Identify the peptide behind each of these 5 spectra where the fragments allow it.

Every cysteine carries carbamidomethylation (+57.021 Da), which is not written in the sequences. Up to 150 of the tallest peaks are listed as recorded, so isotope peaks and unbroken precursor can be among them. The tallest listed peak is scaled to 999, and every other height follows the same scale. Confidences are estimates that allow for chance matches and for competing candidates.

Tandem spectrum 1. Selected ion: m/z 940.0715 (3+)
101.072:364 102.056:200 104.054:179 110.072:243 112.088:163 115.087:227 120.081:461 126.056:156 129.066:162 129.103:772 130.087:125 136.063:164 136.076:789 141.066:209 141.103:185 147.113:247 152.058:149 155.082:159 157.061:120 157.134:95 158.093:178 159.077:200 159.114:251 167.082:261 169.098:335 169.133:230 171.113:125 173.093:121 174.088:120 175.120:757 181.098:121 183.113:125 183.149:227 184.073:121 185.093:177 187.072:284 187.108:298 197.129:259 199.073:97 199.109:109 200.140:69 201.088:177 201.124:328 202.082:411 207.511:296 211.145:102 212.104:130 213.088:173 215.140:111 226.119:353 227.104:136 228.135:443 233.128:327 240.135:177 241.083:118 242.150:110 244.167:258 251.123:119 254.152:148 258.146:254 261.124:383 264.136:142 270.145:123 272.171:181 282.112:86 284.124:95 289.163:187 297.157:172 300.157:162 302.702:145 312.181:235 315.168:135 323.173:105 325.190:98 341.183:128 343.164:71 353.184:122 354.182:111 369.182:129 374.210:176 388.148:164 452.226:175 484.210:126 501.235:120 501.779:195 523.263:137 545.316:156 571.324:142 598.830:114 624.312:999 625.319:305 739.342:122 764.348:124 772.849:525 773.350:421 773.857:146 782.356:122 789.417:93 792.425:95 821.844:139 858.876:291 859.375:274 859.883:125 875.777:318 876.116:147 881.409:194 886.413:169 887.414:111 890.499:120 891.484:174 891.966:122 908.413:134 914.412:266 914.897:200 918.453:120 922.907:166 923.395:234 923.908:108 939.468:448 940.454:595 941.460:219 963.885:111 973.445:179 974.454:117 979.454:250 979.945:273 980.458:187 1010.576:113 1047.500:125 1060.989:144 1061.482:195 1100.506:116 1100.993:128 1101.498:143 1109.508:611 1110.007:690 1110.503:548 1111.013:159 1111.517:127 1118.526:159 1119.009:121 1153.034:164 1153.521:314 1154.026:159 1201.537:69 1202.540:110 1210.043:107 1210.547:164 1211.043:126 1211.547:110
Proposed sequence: ADINSPYLQGDGRGST[Phospho]MSFDTAYGGR picked at isotope +2
Match probability: 0.55
Alternative assignments: ADINSPYLQGDGRGS[Phospho]TMSFDTAYGGR picked at isotope +2 0.40
Positional isomers that this scan does not fully resolve.
Protein match: Glucan synthesis regulatory protein (cot-2, P38678)
Protein's organism: Neurospora crassa
Fragment annotation, assuming the first:
- y1+, 175.120
- y3+, 289.163
- y4+, 452.226
- y5+, 523.263
- y6+, 624.312
- y7+, 739.342
- y8+, 886.413
- y9+, 973.445
- y15++, 821.844
- b2+, 187.072
- b3+, 300.157
- b5+, 501.235
- y1-NH3+, 158.093
- y15-H3PO4++, 772.849
- y17-H3PO4++, 858.876
- y18-H3PO4++, 922.907
- y19-H3PO4++, 979.454
- y20-H3PO4++, 1060.989
- y21-H3PO4++, 1109.508
- y22-H3PO4++, 1153.034
- y23-H3PO4++, 1210.043
- b5-NH3+, 484.210
- a2+, 159.077
- int. INS-H2O, 297.157
- int. INS, 315.168
- int. DIN, 343.164
- int. PYL, 374.210
- immonium Q, 101.072
- immonium M, 104.054
- immonium R-NH3, 112.088
- immonium F, 120.081
- immonium Y, 136.076
- y6+ 13C, 625.319
- y15-H3PO4++ 13C, 773.350
- y15-H3PO4++ 13C2, 773.857
- y17-H3PO4++ 13C, 859.375
- y17-H3PO4++ 13C2, 859.883
- y8+ 13C, 887.414
- y9+ 13C, 974.454
- y20-H3PO4++ 13C, 1061.482
- y21-H3PO4++ 13C, 1110.007
- y21-H3PO4++ 13C2, 1110.503
- y21-H3PO4++ 13C3, 1111.013
- y23-H3PO4++ 13C, 1210.547
- y23-H3PO4++ 13C2, 1211.043
- y23-H3PO4++ 13C3, 1211.547

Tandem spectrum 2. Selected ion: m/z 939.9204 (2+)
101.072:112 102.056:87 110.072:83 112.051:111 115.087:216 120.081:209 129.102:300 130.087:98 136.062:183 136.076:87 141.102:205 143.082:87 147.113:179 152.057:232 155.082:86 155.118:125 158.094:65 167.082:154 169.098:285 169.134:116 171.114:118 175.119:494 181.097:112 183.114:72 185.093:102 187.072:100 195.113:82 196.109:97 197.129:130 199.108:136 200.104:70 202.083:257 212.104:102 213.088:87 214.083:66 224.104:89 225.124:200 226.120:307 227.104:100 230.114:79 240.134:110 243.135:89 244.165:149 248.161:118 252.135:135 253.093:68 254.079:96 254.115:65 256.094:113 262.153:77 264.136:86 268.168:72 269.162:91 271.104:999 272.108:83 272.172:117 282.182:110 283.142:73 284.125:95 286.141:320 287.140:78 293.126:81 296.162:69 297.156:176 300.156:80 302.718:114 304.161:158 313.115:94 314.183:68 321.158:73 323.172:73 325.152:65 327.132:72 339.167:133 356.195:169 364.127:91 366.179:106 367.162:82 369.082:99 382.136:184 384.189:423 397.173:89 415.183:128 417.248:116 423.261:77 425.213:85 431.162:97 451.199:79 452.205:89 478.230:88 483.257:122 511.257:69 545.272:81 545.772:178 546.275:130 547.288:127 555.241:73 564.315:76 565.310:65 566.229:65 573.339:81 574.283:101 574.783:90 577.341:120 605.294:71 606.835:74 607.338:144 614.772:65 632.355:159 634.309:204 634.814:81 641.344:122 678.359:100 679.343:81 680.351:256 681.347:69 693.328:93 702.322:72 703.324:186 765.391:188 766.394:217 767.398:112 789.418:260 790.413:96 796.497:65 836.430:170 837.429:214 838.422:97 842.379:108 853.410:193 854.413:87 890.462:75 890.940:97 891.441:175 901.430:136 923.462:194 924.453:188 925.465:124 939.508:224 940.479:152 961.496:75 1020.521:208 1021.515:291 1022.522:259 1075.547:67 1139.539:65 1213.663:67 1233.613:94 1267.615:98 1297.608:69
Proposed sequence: SNS[Phospho]IVSANATPDAM[Oxidation]YLK picked at isotope +1
Match probability: 0.50
Alternative assignments: SNSIVSANAT[Phospho]PDAM[Oxidation]YLK picked at isotope +1 0.20; SNSIVS[Phospho]ANATPDAM[Oxidation]YLK picked at isotope +1 0.05
Positional isomers that this scan does not fully resolve.
Fragment annotation, assuming the first:
- y1+, 147.113
- y3+, 423.261
- y5+, 641.344
- y7+, 853.410
- y10+, 1139.539
- y12+, 1297.608
- b2+, 202.083
- b3+, 369.082
- y1-H2O+, 129.102
- y1-NH3+, 130.087
- y5-CH4SO+, 577.341
- y7-CH4SO+, 789.418
- y8-CH4SO+, 890.462
- y9-CH4SO+, 961.496
- y10-CH4SO+, 1075.547
- y12-CH4SO+, 1233.613
- b3-H3PO4+, 271.104
- b4-H3PO4+, 384.189
- b5-H3PO4+, 483.257
- immonium Y, 136.076
- b3-H3PO4+ 13C, 272.108
- y7+ 13C, 854.413

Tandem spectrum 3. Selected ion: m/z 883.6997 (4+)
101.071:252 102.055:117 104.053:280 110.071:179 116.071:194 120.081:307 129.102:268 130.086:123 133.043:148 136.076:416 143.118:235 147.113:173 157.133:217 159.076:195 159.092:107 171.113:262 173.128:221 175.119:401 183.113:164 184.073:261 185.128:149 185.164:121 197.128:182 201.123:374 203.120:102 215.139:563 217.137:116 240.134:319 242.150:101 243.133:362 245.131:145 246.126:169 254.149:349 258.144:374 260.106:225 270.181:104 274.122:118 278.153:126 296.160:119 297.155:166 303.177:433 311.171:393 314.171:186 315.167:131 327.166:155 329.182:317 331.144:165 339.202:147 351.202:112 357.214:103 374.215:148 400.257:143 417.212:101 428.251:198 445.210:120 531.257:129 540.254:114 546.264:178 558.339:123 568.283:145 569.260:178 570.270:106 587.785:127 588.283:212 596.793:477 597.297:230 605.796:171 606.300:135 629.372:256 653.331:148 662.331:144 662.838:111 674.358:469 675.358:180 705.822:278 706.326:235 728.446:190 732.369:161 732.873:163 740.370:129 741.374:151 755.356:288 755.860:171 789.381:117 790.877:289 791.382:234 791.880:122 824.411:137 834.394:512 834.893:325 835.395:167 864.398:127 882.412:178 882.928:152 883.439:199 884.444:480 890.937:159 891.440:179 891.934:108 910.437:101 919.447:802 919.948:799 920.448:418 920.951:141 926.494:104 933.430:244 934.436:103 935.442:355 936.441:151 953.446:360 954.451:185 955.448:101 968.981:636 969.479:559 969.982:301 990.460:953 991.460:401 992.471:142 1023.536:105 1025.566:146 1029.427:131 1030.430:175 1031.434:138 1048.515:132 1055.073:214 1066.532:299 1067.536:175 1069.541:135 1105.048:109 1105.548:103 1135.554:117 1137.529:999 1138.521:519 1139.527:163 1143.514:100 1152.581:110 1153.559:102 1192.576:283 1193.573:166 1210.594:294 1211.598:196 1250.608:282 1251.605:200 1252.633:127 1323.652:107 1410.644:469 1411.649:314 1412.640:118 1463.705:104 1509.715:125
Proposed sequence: ELAMQTHAALSGLASLVGLSAVCIFGGSDKNEQR picked at isotope +1
Match probability: 0.99
Protein match: ATP-dependent RNA helicase dbp-3 (dbp-3, Q7S5R1)
Protein's organism: Neurospora crassa
Residues the ladder does not order: E1-L2, Q5-A9, A14-S15, G27-S28, N31-E32
Fragment annotation:
- y1+, 175.119
- y2+, 303.177
- y4+, 546.264
- y5+, 674.358
- y6+, 789.381
- y8+, 933.430
- y9+, 990.460
- y10+, 1137.529
- y10++, 569.260
- y11+, 1250.608
- y12+, 1410.644
- y12++, 705.822
- y13+, 1509.715
- y13++, 755.356
- y14++, 790.877
- y15++, 834.394
- y16++, 890.937
- y17++, 919.447
- y18++, 968.981
- b2+, 243.133
- b3+, 314.171
- b4+, 445.210
- b9+, 953.446
- b10+, 1066.532
- b11+, 1153.559
- b12+, 1210.594
- b12++, 605.796
- b13++, 662.331
- b15++, 741.374
- y17-H2O++, 910.437
- y22-NH3++, 1152.581
- b3-H2O+, 296.160
- b8-H2O+, 864.398
- b9-H2O+, 935.442
- b10-H2O+, 1048.515
- b11-H2O+, 1135.554
- b11-H2O++, 568.283
- b12-H2O+, 1192.576
- b12-H2O++, 596.793
- b13-H2O++, 653.331
- b15-H2O++, 732.369
- a1+, 102.055
- a2+, 215.139
- int. GL-CO, 143.118
- int. LA-CO, 157.133
- int. AS, 159.076
- int. GL, 171.113
- int. LS-CO, 173.128
- int. LS-H2O, 183.113
- int. LA, 185.128
- int. LS, 201.123
- int. LSG-H2O, 240.134
- int. GLA, 242.150
- int. CI-CO, 246.126
- int. LSG, 258.144
- int. MQ, 260.106
- int. LVG, 270.181
- int. CI, 274.122
- int. ALSG, 329.182
- int. AMQ, 331.144
- int. SLVG, 357.214
- immonium Q, 101.071
- immonium M, 104.053
- immonium H, 110.071
- immonium F, 120.081
- immonium C(cam), 133.043
- b12-H2O++ 13C, 597.297
- b12++ 13C, 606.300
- b13++ 13C, 662.838
- y5+ 13C, 675.358
- y12++ 13C, 706.326
- b15-H2O++ 13C, 732.873
- y13++ 13C, 755.860
- y14++ 13C, 791.382
- y14++ 13C2, 791.880
- y15++ 13C, 834.893
- y15++ 13C2, 835.395
- y16++ 13C, 891.440
- y16++ 13C2, 891.934
- y17++ 13C, 919.948
- y17++ 13C2, 920.448
- y17++ 13C3, 920.951
- y8+ 13C, 934.436
- b9-H2O+ 13C, 936.441
- b9+ 13C, 954.451
- b9+ 13C2, 955.448
- y18++ 13C, 969.479
- y18++ 13C2, 969.982
- y9+ 13C, 991.460
- y9+ 13C2, 992.471
- b10+ 13C, 1067.536
- b12-H2O+ 13C, 1193.573
- b12+ 13C, 1211.598
- y11+ 13C, 1251.605
- y12+ 13C, 1411.649

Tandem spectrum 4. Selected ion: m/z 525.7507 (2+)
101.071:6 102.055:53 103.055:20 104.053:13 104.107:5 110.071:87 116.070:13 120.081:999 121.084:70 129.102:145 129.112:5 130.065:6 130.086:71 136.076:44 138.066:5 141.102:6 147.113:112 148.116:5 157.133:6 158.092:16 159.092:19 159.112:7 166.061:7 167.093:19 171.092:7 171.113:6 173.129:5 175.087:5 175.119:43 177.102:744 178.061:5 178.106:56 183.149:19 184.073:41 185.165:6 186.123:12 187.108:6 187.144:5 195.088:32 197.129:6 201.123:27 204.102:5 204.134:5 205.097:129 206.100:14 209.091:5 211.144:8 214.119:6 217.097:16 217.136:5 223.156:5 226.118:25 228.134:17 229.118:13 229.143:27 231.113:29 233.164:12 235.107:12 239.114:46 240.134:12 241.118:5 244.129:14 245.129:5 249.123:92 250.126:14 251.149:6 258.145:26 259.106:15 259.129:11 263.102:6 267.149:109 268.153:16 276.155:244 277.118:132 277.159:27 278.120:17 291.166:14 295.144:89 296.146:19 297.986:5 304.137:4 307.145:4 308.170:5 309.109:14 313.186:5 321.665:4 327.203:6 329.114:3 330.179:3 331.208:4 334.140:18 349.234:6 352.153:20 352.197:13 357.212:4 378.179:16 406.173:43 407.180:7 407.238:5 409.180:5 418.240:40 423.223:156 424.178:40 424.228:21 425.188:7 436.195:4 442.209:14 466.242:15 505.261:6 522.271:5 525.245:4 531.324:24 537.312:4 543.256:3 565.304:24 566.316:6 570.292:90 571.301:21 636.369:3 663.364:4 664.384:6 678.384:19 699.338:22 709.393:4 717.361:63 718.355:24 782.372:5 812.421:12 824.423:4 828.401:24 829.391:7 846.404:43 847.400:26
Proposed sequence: none found

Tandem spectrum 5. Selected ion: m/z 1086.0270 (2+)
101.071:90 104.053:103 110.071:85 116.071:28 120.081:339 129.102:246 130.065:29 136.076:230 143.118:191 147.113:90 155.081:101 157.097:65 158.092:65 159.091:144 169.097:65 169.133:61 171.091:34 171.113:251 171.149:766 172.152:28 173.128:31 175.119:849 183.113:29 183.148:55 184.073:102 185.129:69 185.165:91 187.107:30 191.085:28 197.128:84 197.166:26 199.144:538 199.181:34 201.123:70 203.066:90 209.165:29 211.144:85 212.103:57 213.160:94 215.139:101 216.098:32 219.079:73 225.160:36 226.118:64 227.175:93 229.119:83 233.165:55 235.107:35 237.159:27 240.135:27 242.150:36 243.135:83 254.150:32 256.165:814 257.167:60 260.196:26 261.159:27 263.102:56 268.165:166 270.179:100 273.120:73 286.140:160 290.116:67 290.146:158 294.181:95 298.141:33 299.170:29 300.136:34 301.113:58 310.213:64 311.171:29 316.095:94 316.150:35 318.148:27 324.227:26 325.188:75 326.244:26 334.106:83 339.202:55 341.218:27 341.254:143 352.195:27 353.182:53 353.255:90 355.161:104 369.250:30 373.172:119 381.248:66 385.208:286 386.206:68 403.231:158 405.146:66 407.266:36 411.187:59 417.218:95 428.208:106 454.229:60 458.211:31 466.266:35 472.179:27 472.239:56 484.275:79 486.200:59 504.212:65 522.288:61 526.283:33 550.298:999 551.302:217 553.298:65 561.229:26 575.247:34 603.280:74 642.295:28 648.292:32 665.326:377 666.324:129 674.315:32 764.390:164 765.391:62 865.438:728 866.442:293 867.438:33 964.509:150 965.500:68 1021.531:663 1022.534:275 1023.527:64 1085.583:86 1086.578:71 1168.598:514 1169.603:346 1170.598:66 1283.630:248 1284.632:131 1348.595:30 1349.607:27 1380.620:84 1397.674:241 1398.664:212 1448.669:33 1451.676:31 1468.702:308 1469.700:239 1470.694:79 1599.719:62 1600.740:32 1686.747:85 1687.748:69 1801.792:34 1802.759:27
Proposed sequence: VVGLDSMANDFGVTVDFLDR picked at isotope +1
Match probability: 0.99
Protein match: Proteasome regulatory particle (rpn-7, Q7RZ97)
Protein's organism: Neurospora crassa
Residues the ladder does not order: S6-M7
Fragment annotation:
- y1+, 175.119
- y2+, 290.146
- y3+, 403.231
- y4+, 550.298
- y5+, 665.326
- y6+, 764.390
- y7+, 865.438
- y8+, 964.509
- y9+, 1021.531
- y10+, 1168.598
- y11+, 1283.630
- y12+, 1397.674
- y13+, 1468.702
- y16+, 1801.792
- b2+, 199.144
- b3+, 256.165
- b4+, 369.250
- b5+, 484.275
- y1-NH3+, 158.092
- y2-NH3+, 273.120
- y3-NH3+, 386.206
- y5-NH3+, 648.292
- y13-NH3+, 1451.676
- b5-H2O+, 466.266
- b6-H2O+, 553.298
- a2+, 171.149
- a4+, 341.254
- int. VG-CO, 129.102
- int. GL-CO, 143.118
- int. VG, 157.097
- int. GL, 171.113
- int. VT-CO, 173.128
- int. VT-H2O, 183.113
- int. SM-CO, 191.085
- int. VT, 201.123
- int. DS, 203.066
- int. SM, 219.079
- int. LD, 229.119
- int. FL-CO, 233.165
- int. DF-CO, 235.107
- int. FL, 261.159
- int. DF, 263.102
- int. VGL, 270.179
- int. GLD, 286.140
- int. SMA, 290.116
- int. LDS-H2O, 298.141
- int. AND, 301.113
- int. DSM-H2O, 316.095
- int. LDS, 316.150
- int. DSM, 334.106
- int. GLDS, 373.172
- int. VGLD, 385.208
- int. DSMA, 405.146
- immonium M, 104.053
- immonium F, 120.081
- a2+ 13C, 172.152
- b3+ 13C, 257.167
- y4+ 13C, 551.302
- y5+ 13C, 666.324
- y6+ 13C, 765.391
- y7+ 13C, 866.442
- y7+ 13C2, 867.438
- y9+ 13C, 1022.534
- y10+ 13C, 1169.603
- y10+ 13C2, 1170.598
- y11+ 13C, 1284.632
- y13+ 13C, 1469.700
- y13+ 13C2, 1470.694

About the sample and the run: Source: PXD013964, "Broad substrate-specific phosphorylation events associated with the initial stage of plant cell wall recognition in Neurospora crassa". This one is from Neurospora crassa. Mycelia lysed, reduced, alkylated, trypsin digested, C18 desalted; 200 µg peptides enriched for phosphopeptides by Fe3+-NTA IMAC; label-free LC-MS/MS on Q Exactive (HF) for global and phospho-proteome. enzyme=trypsin.